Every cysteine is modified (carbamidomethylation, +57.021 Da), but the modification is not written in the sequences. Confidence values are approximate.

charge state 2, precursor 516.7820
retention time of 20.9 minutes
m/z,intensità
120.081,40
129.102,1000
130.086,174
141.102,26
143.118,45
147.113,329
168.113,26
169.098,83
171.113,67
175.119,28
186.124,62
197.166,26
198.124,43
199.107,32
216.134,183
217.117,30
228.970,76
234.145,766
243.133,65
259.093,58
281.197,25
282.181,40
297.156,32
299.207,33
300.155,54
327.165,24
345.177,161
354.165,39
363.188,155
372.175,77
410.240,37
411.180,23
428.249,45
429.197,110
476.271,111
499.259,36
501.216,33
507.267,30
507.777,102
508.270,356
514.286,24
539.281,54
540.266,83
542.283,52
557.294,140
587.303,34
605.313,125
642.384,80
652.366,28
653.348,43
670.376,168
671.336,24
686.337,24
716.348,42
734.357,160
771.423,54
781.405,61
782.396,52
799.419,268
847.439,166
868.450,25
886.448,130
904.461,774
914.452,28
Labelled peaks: 147.113 y1; 234.145 y2; 363.188 y3; 476.271 y4; 605.313 y5; 734.357 y6; 847.439 y7; 904.461 y8; 186.124 b2; 299.207 b3; 428.249 b4; 557.294 b5; 670.376 b6; 799.419 b7; 886.448 b8; 129.102 y1-H2O; 130.086 y1-NH3; 216.134 y2-H2O; 217.117 y2-NH3; 345.177 y3-H2O; 587.303 y5-H2O; 716.348 y6-H2O; 168.113 b2-H2O; 169.098 b2-NH3; 281.197 b3-H2O; 282.181 b3-NH3; 410.240 b4-H2O; 539.281 b5-H2O; 540.266 b5-NH3; 652.366 b6-H2O; 653.348 b6-NH3; 781.405 b7-H2O; 782.396 b7-NH3; 868.450 b8-H2O; 642.384 a6; 771.423 a7; 507.777 parent-H2O^2+; 508.270 parent-NH3^2+; 143.118 int. GL-CO; 171.113 int. GL; 243.133 int. LE; 259.093 int. EE; 300.155 int. GLE; 354.165 int. LEE-H2O; 372.175 int. LEE; 429.197 int. GLEE; 501.216 int. EEIE
Candidate peptides:
1) KGLEEIESK - almost certain, 99%
Modified residues: none; Formula: C44H77N11O17; Theoretical neutral mass: 1031.5499 Da; Precursor error: -0.4 ppm; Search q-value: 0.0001; Observed mass: 1031.549 Da; Stretches of unproven order: none

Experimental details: Conditions of this sample: organism: Metallosphaera javensis; material: whole cells; treatment: none (host monoculture). Peptides were produced with trypsin as the protease. Data were collected with HCD fragmentation on Orbitrap Exploris 480.